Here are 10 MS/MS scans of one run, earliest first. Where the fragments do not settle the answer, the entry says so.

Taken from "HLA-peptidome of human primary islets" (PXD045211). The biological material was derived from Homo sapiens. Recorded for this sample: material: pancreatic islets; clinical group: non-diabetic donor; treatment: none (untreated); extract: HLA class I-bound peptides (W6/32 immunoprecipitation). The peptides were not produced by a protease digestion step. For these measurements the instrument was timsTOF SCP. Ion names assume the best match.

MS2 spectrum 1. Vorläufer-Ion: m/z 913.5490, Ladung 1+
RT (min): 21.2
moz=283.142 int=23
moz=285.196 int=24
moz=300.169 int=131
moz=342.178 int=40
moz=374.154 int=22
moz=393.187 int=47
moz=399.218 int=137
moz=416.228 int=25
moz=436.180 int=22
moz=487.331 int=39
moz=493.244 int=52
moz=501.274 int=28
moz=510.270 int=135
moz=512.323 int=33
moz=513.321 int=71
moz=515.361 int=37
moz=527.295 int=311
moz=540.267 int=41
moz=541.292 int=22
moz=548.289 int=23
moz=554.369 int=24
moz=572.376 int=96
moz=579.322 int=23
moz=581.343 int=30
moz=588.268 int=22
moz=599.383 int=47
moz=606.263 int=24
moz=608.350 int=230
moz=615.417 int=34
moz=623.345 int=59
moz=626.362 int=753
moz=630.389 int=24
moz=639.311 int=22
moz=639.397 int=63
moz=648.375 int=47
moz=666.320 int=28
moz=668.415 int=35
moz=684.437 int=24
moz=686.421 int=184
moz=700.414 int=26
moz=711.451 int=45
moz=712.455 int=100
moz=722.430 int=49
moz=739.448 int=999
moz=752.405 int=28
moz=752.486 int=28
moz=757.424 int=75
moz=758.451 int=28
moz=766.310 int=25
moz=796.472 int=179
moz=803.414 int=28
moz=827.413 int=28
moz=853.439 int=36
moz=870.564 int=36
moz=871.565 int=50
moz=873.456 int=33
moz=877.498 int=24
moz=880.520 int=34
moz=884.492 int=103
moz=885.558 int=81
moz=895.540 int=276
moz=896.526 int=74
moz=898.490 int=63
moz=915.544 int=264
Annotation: {"y5": 515.36, "y6": 572.38, "y7": 686.42, "b3": 342.18, "b5": 527.30, "b6": 626.36, "b7": 739.45, "b8": 796.47, "b5-NH3": 510.27, "b6-H2O": 608.35, "a7": 711.45, "parent-H2O": 895.54, "parent-NH3": 896.53, "internal-GKV": 285.20, "internal-NGK": 300.17}
Ranking:
#1 VQNGKVIGV | confident
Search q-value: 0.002 | Protein match: Rab GDP dissociation inhibitor beta (GDI2, P50395)

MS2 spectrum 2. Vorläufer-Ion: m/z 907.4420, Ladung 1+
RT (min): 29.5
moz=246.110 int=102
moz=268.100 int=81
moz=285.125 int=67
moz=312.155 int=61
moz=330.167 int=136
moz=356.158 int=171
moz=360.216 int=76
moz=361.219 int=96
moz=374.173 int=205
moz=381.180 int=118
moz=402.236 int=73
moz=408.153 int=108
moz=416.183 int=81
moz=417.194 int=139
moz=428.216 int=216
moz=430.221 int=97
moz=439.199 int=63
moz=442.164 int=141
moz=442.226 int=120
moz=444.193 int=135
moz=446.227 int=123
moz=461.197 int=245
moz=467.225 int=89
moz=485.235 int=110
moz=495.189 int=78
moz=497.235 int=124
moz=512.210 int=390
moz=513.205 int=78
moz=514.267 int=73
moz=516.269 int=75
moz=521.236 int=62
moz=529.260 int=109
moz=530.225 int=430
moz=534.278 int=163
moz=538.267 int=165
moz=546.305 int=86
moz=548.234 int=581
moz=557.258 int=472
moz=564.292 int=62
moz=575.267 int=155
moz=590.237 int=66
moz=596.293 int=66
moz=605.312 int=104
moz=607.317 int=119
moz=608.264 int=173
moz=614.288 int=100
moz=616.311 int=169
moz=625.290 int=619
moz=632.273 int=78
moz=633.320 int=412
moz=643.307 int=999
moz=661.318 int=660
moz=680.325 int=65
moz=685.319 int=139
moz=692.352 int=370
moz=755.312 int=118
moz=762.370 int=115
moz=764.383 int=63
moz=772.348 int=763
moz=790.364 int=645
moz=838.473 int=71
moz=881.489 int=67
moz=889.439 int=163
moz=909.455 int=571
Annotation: {"y3": 360.22, "y5": 534.28, "y6": 605.31, "y7": 692.35, "b4": 374.17, "b5": 461.20, "b6": 548.23, "b7": 661.32, "b8": 790.36, "y5-H2O": 516.27, "b4-H2O": 356.16, "b6-H2O": 530.23, "b7-H2O": 643.31, "b8-H2O": 772.35, "a7": 633.32, "a8": 762.37, "parent-H2O": 889.44, "internal-SAS": 246.11, "internal-SLE-H2O": 312.16, "internal-SLE": 330.17, "internal-SSLE": 417.19}
Ranking:
#1 SQSASSLEV | confident
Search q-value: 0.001 | Protein match: Breast cancer anti-estrogen resistance protein 1 (BCAR1, P56945)

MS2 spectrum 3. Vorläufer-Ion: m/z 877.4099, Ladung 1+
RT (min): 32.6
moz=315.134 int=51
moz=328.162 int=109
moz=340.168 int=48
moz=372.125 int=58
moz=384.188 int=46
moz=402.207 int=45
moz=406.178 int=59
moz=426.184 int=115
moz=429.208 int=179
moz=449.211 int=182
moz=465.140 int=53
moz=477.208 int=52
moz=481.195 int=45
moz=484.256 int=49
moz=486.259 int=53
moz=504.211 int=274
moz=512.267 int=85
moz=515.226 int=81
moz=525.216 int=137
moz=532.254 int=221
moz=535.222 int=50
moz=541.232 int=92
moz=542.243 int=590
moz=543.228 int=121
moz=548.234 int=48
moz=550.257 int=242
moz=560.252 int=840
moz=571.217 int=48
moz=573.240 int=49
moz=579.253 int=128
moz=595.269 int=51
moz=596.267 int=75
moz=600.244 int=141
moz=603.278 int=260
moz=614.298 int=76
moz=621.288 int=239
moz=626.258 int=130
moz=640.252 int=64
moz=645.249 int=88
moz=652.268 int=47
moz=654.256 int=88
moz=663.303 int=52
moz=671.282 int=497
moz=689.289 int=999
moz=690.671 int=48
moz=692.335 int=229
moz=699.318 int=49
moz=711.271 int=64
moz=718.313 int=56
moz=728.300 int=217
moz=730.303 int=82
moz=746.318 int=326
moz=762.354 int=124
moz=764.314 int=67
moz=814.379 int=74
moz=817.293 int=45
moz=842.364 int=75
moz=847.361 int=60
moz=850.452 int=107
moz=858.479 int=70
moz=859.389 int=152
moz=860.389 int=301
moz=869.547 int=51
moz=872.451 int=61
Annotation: {"y4": 449.21, "y5": 550.26, "y6": 621.29, "y7": 692.34, "b4": 328.16, "b5": 429.21, "b6": 560.25, "b7": 689.29, "b8": 746.32, "y5-H2O": 532.25, "y6-H2O": 603.28, "b6-H2O": 542.24, "b6-NH3": 543.23, "b7-H2O": 671.28, "b8-H2O": 728.30, "a8": 718.31, "parent-H2O": 859.39, "parent-NH3": 860.39}
Ranking:
#1 GQAATMEGI | confident
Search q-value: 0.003 | Protein match: Non-POU domain-containing octamer-binding protein (NONO, Q15233)

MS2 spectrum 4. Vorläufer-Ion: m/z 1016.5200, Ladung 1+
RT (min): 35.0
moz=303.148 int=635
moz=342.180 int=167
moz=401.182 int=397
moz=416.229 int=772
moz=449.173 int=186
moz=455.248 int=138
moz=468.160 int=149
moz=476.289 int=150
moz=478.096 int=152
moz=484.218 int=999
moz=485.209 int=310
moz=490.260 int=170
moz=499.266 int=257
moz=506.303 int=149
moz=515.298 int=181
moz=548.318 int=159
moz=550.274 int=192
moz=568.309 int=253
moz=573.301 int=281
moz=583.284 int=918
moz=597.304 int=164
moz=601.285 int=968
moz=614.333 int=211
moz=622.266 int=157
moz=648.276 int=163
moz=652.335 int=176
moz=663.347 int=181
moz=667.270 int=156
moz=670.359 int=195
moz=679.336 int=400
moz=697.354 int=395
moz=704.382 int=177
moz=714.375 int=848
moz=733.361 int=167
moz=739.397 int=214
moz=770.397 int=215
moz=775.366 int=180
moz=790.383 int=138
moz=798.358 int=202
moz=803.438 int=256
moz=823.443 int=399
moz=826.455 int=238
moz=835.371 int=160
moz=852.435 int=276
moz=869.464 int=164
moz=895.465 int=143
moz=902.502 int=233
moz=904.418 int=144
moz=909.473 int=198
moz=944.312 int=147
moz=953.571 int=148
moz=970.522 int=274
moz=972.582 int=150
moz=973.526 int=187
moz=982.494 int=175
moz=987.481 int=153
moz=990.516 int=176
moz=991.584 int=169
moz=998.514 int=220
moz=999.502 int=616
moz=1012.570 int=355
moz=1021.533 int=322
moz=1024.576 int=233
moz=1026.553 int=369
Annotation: {"y2": 303.15, "y3": 416.23, "y4": 515.30, "b4": 401.18, "b6": 601.29, "b7": 714.38, "b5-H2O": 484.22, "b5-NH3": 485.21, "b6-H2O": 583.28, "b7-NH3": 697.35, "a6": 573.30, "parent-H2O": 998.51, "parent-NH3": 999.50}
Ranking:
#1 TNQGTVIHF | confident
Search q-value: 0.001 | Protein match: Transcription factor BTF3 (BTF3, P20290)

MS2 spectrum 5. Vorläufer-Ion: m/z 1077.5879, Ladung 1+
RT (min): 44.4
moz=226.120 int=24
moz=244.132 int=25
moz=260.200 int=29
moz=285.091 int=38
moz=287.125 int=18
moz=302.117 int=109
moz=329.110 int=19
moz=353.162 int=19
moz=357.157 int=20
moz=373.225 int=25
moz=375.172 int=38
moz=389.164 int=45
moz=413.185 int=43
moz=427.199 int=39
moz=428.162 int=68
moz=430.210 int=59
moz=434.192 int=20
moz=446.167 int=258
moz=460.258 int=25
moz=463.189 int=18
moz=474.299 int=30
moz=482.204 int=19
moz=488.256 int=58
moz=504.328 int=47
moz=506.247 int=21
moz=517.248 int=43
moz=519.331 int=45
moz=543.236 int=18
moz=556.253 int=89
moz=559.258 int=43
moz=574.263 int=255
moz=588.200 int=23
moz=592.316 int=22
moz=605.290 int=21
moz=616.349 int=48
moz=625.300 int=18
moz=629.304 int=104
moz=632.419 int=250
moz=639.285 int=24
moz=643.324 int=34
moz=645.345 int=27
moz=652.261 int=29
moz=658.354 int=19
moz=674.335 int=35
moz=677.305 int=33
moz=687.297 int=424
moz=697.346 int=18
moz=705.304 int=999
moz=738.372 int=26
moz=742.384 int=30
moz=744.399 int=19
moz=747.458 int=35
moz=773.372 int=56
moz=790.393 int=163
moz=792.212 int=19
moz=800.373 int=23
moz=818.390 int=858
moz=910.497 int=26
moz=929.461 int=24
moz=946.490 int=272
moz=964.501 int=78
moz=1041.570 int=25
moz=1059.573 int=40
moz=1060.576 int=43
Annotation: {"y2": 260.20, "y4": 504.33, "y5": 632.42, "y6": 747.46, "b4": 446.17, "b5": 574.26, "b6": 705.30, "b7": 818.39, "b8": 946.49, "b4-H2O": 428.16, "b5-H2O": 556.25, "b6-H2O": 687.30, "b7-H2O": 800.37, "b8-NH3": 929.46, "a6": 677.31, "a7": 790.39, "parent-H2O": 1059.57, "parent-NH3": 1060.58, "internal-DK": 244.13, "internal-WD": 302.12, "internal-KML": 373.23, "internal-DKM": 375.17, "internal-WDK": 430.21, "internal-DKML": 488.26, "internal-SWDK": 517.25}
Ranking:
#1 GSWDKMLKI | confident
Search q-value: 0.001 | Protein match: Ribosome biogenesis protein WDR12 (WDR12, Q9GZL7)

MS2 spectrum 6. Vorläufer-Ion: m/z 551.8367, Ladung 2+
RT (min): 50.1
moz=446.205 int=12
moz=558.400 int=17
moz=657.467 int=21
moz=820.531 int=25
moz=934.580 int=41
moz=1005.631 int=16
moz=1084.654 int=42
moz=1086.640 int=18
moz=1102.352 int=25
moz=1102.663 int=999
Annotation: {"y5": 558.40, "y6": 657.47, "y7": 820.53, "y8": 934.58, "b4": 446.21, "parent": 1102.66}
Ranking:
#1 PANYVKILGK | probable
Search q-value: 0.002 | Protein match: Peroxisomal membrane protein PEX13 (PEX13, Q92968)

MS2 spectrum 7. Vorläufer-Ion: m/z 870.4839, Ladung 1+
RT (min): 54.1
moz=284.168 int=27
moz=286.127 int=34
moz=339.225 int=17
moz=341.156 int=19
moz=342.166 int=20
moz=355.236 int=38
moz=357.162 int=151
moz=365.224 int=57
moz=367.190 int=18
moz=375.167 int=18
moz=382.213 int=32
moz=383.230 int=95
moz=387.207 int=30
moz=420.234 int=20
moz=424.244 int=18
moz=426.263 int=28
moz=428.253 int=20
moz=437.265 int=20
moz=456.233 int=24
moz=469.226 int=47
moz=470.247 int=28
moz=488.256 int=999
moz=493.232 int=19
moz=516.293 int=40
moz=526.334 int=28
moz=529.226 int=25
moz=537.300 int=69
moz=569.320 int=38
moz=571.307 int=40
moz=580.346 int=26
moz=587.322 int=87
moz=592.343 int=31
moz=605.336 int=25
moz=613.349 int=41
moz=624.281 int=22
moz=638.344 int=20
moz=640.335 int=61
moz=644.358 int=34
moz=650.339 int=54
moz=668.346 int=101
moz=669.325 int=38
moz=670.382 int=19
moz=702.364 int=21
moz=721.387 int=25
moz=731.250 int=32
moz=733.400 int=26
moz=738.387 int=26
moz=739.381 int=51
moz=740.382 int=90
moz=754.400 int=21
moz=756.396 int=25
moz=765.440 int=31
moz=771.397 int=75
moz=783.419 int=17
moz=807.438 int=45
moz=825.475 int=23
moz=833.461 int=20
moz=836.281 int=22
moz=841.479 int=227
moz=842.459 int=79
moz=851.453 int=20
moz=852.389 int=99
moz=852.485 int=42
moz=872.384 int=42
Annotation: {"y5": 488.26, "y6": 587.32, "y8": 771.40, "b4": 383.23, "b6": 537.30, "b7": 668.35, "b8": 739.38, "b4-H2O": 365.22, "b7-H2O": 650.34, "a4": 355.24, "internal-PGM": 286.13, "internal-PGMA": 357.16}
Ranking:
#1 VPSVPGMAL | confident
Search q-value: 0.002 | Protein match: 2'-5'-oligoadenylate synthase 3 (OAS3, Q9Y6K5)

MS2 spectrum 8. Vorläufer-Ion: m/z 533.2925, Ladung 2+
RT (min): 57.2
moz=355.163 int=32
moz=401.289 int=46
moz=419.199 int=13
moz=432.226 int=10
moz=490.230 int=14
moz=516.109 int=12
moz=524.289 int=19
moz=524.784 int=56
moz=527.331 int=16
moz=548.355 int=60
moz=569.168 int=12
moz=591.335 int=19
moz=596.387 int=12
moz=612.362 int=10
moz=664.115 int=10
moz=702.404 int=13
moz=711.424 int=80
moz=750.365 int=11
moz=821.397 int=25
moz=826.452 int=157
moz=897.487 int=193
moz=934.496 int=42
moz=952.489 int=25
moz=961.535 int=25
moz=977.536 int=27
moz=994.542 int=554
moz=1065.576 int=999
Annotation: {"y3": 401.29, "y4": 548.36, "y5": 711.42, "y6": 826.45, "y7": 897.49, "y8": 994.54, "b4": 355.16, "b7": 821.40, "parent-H2O^2+": 524.29, "parent-NH3^2+": 524.78, "parent": 1065.58, "internal-PADYFR": 750.37}
Ranking:
#1 APADYFRIL | confident
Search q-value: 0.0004 | Protein match: Nucleoporin p58/p45 (NUP58, Q9BVL2)

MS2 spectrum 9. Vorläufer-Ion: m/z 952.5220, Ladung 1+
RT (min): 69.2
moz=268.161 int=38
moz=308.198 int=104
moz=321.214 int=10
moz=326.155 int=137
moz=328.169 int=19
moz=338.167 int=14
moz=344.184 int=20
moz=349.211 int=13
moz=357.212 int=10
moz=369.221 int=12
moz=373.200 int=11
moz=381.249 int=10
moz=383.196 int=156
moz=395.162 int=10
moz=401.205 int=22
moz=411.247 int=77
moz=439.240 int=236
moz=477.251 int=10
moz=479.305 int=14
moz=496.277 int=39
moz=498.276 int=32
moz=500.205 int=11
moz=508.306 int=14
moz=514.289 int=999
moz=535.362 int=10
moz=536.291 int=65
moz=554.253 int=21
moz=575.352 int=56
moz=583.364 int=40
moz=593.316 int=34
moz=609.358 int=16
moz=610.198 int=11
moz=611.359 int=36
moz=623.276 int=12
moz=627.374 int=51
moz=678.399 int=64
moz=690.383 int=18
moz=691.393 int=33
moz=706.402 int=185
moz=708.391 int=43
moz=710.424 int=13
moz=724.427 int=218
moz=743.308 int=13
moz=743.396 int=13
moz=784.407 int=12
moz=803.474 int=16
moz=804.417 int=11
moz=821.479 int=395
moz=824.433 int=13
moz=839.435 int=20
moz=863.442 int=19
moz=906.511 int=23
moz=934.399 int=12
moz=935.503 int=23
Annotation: {"y5": 514.29, "y6": 627.37, "y7": 724.43, "y8": 821.48, "b3": 326.16, "b4": 439.24, "b5": 536.29, "b6": 593.32, "b7": 706.40, "y5-H2O": 496.28, "y6-H2O": 609.36, "y8-H2O": 803.47, "a4": 411.25, "a7": 678.40, "parent-NH3": 935.50, "internal-PPL": 308.20, "internal-LPGL": 381.25, "internal-PGLD": 383.20, "internal-PPLPGL": 575.35}
Ranking:
#1 MPPLPGLDL | confident
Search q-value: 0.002 | Protein match: DNA-binding protein RFX5 (RFX5, P48382)

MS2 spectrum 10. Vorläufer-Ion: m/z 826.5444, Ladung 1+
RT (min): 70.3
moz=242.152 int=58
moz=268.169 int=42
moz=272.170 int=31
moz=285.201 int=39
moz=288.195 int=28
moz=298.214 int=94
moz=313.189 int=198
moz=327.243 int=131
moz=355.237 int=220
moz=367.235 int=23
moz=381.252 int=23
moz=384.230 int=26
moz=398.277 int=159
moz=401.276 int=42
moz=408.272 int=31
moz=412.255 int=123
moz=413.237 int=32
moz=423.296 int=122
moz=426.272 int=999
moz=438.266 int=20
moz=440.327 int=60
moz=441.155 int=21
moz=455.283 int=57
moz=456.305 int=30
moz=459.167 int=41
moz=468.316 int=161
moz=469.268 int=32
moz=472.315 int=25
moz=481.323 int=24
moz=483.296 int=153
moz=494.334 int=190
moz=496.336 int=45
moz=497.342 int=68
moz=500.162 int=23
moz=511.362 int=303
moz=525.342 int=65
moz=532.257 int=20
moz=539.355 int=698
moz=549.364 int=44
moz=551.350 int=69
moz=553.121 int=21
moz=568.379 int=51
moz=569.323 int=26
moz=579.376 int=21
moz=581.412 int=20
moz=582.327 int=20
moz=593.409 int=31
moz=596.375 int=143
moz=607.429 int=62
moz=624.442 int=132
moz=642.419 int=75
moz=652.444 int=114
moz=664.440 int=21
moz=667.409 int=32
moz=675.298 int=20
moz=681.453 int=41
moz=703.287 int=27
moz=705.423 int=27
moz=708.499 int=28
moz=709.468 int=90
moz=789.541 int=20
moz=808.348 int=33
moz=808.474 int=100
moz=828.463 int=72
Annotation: {"y3": 288.20, "y4": 401.28, "y5": 472.32, "y7": 642.42, "b3": 242.15, "b4": 355.24, "b5": 426.27, "b6": 539.36, "b7": 652.44, "b8": 709.47, "b5-H2O": 408.27, "a4": 327.24, "a5": 398.28, "a6": 511.36, "a7": 624.44, "internal-LAL": 298.21, "internal-AGLA": 313.19}
Ranking:
#1 LAGLALLGV | unlikely
#2 AILGAILGV | unlikely
#3 ALGLAIGLV | unlikely
#4 VLAAAIGLV | unlikely